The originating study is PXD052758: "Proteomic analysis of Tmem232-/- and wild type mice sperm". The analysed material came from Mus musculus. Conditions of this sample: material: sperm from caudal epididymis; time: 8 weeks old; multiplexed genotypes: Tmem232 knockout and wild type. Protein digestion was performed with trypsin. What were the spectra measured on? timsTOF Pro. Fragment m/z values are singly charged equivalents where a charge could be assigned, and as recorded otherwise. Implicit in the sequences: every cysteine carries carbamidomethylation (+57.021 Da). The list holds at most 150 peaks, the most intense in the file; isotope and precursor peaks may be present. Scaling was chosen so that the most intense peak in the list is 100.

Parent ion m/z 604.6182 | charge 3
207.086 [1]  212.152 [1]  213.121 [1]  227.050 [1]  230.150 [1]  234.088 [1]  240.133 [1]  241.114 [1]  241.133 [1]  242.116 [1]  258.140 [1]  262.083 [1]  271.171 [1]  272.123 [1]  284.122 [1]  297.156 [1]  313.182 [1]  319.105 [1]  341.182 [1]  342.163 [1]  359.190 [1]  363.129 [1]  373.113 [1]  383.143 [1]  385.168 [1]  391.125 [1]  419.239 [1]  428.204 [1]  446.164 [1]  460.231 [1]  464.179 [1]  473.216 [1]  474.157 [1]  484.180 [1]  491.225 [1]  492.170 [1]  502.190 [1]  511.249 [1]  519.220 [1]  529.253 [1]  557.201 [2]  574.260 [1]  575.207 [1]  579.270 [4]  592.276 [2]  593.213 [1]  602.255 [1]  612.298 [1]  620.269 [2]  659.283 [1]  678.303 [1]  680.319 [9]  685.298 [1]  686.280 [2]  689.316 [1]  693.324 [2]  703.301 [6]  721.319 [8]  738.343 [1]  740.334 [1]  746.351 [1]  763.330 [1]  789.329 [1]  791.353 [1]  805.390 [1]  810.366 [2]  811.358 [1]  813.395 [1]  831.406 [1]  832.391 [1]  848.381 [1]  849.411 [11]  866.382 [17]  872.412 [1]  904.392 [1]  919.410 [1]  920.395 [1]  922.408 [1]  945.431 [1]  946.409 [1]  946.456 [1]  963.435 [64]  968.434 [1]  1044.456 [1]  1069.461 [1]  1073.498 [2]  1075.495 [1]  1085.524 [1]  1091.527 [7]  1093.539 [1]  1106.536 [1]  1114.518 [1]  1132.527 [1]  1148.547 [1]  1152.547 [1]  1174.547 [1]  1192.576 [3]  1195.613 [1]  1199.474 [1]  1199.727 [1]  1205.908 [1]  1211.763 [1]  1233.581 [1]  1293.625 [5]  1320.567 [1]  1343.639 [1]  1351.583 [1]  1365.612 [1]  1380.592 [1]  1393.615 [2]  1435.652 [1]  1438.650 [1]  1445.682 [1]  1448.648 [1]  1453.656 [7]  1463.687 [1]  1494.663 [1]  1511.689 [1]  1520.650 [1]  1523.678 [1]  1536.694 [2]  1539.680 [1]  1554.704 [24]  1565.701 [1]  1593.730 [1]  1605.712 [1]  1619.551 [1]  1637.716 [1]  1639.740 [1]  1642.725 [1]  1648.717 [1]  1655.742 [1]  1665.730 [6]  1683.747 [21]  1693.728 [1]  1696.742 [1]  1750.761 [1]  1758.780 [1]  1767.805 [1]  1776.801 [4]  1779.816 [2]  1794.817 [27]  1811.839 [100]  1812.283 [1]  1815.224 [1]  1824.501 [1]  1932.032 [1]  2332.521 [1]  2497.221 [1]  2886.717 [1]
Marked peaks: 419.239 -> y3 +MIR, 579.270 -> y4 +C, 680.319 -> y5 +T, 866.382 -> y7 +GE, 963.435 -> y8 +P, 1091.527 -> y9 +K, 1192.576 -> y10 +T, 1293.625 -> y11 +T, 1453.656 -> y12 +C, 1554.704 -> y13 +T, 1683.747 -> y14 +E, 359.190 -> b3 +KET, 519.220 -> b4 +C, 620.269 -> b5 +T, 721.319 -> b6 +T, 849.411 -> b7 +K, 946.456 -> b8 +P, 1132.527 -> b10 +GE, 1233.581 -> b11 +T, 1393.615 -> b12 +C, 1637.716 -> b14 +MI, 791.353 -> y6-H2O, 945.431 -> y8-H2O, 946.409 -> y8-NH3, 473.216 -> y8-H2O²⁺, 1435.652 -> y12-H2O, 1536.694 -> y13-H2O, 1665.730 -> y14-H2O, 240.133 -> b2-H2O, 341.182 -> b3-H2O, 342.163 -> b3-NH3, 502.190 -> b4-NH3, 602.255 -> b5-H2O, 703.301 -> b6-H2O, 831.406 -> b7-H2O, 832.391 -> b7-NH3, 1114.518 -> b10-H2O, 810.366 -> b14-H2O²⁺, 230.150 -> a2, 491.225 -> a4, 592.276 -> a5, 693.324 -> a6, 1365.612 -> a12, 1811.839 -> precursor, 234.088 -> int(TC-CO), 262.083 -> int(TC), 284.122 -> int(PGE), 363.129 -> int(TCT), 385.168 -> int(PGET), 391.125 -> int(ETC), 464.179 -> int(TCTT)
Shortlist:
1. KETCTTKPGETCMIR (confidence 99%)
Formula: C72H126N22O26S3
Calculated mass: 1810.8376 Da
Mass error: -2.6 ppm
Explained intensity: 81%
Bonds covered: 12 of 14
Measured neutral mass: 1810.833 Da